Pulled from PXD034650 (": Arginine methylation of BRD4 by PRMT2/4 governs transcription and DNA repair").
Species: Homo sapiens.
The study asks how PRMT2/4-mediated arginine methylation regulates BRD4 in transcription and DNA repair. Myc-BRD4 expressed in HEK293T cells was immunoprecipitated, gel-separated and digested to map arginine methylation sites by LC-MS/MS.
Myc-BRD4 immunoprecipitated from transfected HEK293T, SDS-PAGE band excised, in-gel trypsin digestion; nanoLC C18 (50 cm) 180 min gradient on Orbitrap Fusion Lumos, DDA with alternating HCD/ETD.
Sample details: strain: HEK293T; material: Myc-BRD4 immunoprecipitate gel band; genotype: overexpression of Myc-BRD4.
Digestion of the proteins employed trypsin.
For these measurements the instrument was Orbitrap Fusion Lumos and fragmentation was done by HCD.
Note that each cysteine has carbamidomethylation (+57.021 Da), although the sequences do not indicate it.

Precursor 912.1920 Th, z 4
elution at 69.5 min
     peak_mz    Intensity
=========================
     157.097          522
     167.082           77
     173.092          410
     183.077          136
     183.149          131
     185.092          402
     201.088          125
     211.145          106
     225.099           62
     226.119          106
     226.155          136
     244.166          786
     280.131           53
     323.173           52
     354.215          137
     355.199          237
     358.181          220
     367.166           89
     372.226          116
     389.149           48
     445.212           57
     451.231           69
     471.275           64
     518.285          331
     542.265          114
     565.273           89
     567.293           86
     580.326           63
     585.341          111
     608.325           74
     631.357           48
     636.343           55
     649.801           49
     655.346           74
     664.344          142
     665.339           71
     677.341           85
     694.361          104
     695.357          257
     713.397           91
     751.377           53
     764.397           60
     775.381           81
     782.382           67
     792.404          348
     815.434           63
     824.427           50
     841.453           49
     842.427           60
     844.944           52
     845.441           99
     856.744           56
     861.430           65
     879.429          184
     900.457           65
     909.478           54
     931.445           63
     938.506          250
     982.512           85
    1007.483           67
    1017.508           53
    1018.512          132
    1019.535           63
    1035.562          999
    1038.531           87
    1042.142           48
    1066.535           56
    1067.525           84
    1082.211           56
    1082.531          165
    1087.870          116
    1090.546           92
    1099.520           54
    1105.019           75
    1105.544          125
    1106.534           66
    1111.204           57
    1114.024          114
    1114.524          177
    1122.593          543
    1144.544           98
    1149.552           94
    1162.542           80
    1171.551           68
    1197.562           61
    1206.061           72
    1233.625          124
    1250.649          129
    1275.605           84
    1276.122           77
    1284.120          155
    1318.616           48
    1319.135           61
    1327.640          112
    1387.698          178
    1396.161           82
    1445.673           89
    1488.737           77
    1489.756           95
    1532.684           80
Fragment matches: y2 at 244.166; y3 at 372.226; y5 at 585.341; y6 at 713.397; y7 at 841.453; y8 at 938.506; y9 at 1035.562; y9^2+ at 518.285; y10 at 1122.593; y11 at 1250.649; y12 at 1387.698; y12^2+ at 694.361; y13 at 1488.737; y15^2+ at 844.944; y17^2+ at 982.512; y17^3+ at 655.346; y20^2+ at 1171.551; y22^2+ at 1284.120; y23^2+ at 1327.640; y24^2+ at 1396.161; y28^3+ at 1087.870; b2 at 201.088; y2-H2O at 226.155; y3-H2O at 354.215; y3-NH3 at 355.199; y7-NH3 at 824.427; y11-NH3 at 1233.625; y16-NH3^2+ at 900.457; y22-NH3^2+ at 1275.605; y23-H2O^2+ at 1318.616; y23-NH3^2+ at 1319.135; b2-H2O at 183.077; b3-H2O at 280.131; b4-H2O at 367.166; a2 at 173.092; PS-CO internal at 157.097; PS-H2O internal at 167.082; PL-CO internal at 183.149; PS internal at 185.092; PL internal at 211.145; HS internal at 225.099; PQ internal at 226.119; PPQ internal at 323.173; PLM[Oxidation] internal at 358.181; PQM[Dioxidation] internal at 389.149; SPLM[Oxidation] internal at 445.212; PPQQ internal at 451.231; PSPLM[Oxidation] internal at 542.265; PPQQN internal at 565.273; PQQNV internal at 567.293; PLM[Oxidation]IH internal at 608.325; PPQQNV internal at 664.344; PLM[Oxidation]IHS internal at 695.357; y15^2+ iso1 at 845.441
Assignment: EAPSPLM[Oxidation]IHSPQM[Dioxidation]SQFQSLTHQSPPQQNVQPK
Confidence: likely, 80%
Other contenders: none